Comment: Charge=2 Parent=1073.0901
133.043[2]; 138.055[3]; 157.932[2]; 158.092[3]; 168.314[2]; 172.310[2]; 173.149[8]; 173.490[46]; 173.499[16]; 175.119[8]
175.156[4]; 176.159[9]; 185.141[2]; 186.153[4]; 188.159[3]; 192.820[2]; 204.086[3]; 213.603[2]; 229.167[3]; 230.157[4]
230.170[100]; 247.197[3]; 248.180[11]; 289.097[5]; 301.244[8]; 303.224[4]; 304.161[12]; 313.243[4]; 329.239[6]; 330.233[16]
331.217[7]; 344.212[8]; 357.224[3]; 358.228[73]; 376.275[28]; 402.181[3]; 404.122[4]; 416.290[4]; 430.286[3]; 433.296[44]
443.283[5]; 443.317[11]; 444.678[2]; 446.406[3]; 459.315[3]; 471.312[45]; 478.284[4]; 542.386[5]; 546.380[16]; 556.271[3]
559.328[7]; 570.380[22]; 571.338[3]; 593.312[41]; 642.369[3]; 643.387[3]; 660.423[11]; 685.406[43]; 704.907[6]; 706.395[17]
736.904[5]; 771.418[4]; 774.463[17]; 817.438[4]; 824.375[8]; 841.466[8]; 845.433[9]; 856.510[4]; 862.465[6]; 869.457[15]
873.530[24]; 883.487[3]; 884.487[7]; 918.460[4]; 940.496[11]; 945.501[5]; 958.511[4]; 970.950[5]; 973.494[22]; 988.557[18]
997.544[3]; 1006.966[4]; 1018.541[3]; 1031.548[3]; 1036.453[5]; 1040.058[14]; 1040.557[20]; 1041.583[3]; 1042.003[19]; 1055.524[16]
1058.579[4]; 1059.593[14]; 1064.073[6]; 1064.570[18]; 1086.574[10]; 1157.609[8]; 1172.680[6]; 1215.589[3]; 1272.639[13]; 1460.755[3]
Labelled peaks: 133.043 (immonium C(cam)); 230.170 (tag ion); 289.097 (int C[Carbamidomethyl]Q); 330.233 (a1); 358.228 (b1); 376.275 (y1); 402.181 (int C[Carbamidomethyl]QL); 404.122 (int DC[Carbamidomethyl]Q); 433.296 (y2); 443.317 (a2); 471.312 (b2); 542.386 (a3); 546.380 (y3); 570.380 (b3); 643.387 (y4-NH3); 660.423 (y4); 685.406 (b4); 774.463 (y5); 817.438 (a5); 845.433 (b5); 856.510 (y6-NH3); 873.530 (y6); 945.501 (a6); 973.494 (b6); 988.557 (y7); 1041.583 (y8-H2O); 1058.579 (a7); 1059.593 (y8); 1064.073 (parent-H2O^2); 1064.570 (parent-NH3^2); 1086.574 (b7); 1157.609 (b8); 1172.680 (y9); 1272.639 (b9); 1460.755 (y11)
Rank 1: [TMT6plex]-QIVDC[Carbamidomethyl]QLADVNNIGK[TMT6plex]
Estimated confidence: almost certain, 99%
Error: -0.4 ppm
Precursor neutral mass: 2144.166 Da
Residues whose order the peaks leave open: none

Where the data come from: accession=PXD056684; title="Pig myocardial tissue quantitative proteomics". Sample organism: Sus scrofa domesticus. Sample conditions: strain: Large White; material: myocardial tissue. Proteins were cut into peptides with trypsin. Instrument: Orbitrap Fusion, HCD.